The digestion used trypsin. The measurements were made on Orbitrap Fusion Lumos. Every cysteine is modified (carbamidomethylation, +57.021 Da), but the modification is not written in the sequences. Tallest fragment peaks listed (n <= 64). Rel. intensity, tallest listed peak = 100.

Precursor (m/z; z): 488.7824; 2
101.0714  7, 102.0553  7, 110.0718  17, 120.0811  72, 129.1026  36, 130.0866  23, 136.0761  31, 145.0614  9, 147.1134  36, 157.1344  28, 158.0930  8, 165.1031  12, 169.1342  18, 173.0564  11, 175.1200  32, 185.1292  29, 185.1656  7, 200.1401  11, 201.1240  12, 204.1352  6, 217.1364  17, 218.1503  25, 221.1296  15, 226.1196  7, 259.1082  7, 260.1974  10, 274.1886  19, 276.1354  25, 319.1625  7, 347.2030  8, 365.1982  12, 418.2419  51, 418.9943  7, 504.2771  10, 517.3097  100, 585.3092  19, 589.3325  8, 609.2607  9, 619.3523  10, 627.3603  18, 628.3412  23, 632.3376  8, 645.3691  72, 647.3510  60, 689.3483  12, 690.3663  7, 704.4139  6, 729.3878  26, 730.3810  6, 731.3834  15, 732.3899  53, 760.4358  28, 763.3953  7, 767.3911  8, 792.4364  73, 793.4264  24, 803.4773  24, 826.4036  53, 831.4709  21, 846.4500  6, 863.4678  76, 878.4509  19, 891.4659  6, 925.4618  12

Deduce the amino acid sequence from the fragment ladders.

The precursor sits at m/z 488.7824 with charge 2+, so the neutral mass is 975.550 Da.

y ions: C-terminus first, starting mass water plus a proton (19.018):
y1 175.1200: +156.1022 = R
y3 347.2030: +172.0830 = a mass that would fit A + T
y4 418.2419: +71.0389 = A
y5 517.3097: +99.0678 = V
y6 645.3691: +128.0594 = Q
y7 792.4364: +147.0673 = F
y8 863.4678: +71.0314 = A
From the last y ion to the whole peptide (MH+): 113.09 = L/I

Partial sequence: LAFQVA(172.0830 Da)R. I and L are not distinguished.

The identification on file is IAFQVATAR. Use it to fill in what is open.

TA weighs 172.085, for the gap of 172.0830.
The peptide's calculated mass is 975.550 Da.

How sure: 0.99
Assignments:
- 101.0714: imm Q
- 120.0811: imm F
- 157.1344: a2
- 158.0930: y1-NH3
- 175.1200: y1
- 185.1292: b2
- 276.1354: internal FQ
- 347.2030: y3
- 418.2419: y4
- 517.3097: y5
- 627.3603: y6-H2O
- 628.3412: y6-NH3
- 645.3691: y6
- 792.4364: y7
- 846.4500: y8-NH3
- 863.4678: y8